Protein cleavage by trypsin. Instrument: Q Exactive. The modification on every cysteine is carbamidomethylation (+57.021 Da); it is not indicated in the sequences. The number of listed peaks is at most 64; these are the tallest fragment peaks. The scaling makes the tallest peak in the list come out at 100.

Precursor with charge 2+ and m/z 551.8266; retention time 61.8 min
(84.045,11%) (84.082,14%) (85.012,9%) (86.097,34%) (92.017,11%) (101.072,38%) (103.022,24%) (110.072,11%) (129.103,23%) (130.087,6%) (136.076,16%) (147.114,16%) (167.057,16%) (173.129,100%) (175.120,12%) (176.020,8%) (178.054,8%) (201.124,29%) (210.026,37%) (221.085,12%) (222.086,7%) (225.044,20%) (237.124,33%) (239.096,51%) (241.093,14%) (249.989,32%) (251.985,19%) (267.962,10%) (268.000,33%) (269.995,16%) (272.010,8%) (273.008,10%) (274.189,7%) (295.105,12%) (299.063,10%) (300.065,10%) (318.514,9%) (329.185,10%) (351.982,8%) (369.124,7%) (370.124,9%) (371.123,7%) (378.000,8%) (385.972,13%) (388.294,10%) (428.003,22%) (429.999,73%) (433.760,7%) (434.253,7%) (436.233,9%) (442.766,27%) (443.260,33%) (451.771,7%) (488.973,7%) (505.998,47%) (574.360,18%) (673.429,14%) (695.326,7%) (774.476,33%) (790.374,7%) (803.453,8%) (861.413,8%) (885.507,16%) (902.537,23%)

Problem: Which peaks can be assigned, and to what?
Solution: 147.114: y1 +K, 388.294: y3 +KI, 574.360: y5 +AD, 673.429: y6 +V, 774.476: y7 +T, 902.537: y8 +Q, 451.771: y8++, 201.124: b2 +SI, 329.185: b3 +Q, 129.103: y1-H2O, 130.087: y1-NH3, 885.507: y8-NH3, 442.766: y8-H2O++, 443.260: y8-NH3++, 173.129: a2, 84.045: imm(Q-NH3), 84.082: imm(K-NH3), 86.097: imm(L/I), 101.072: imm(Q)

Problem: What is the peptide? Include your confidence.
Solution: SIQTVADKIK
Match probability: 0.99
Lower-ranked matches: -